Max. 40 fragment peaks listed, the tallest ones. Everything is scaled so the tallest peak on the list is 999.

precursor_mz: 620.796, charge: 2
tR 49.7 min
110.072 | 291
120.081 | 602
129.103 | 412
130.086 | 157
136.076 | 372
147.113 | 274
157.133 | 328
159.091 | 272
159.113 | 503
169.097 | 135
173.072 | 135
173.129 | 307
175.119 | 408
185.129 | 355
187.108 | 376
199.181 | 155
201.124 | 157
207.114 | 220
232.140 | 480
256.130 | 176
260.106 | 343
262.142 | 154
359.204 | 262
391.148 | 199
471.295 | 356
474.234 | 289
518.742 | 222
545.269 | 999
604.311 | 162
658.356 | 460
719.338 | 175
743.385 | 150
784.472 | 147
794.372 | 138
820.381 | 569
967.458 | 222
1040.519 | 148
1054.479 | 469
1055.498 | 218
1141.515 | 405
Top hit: VSSFTDWVD[Carbamidomethyl]K (confidence 0.30) / VSSFTD[Carbamidomethyl]WVDK (confidence 0.20)
Localization is not certain.
Neutral mass: 1239.577 Da
Ions assigned (first sequence): 147.113 = y1, 604.311 = y4, 719.338 = y5, 820.381 = y6, 967.458 = y7, 1054.479 = y8, 1141.515 = y9, 187.108 = b2, 129.103 = y1-H2O, 130.086 = y1-NH3, 518.742 = y8-H2O++, 169.097 = b2-H2O, 256.130 = b3-H2O, 159.113 = a2, 120.081 = imm F, 159.091 = imm W

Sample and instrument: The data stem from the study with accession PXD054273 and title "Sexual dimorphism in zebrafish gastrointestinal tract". Source species: Danio rerio. The digestion used trypsin. Instrument used: Q Exactive HF. Fragmentation used: HCD.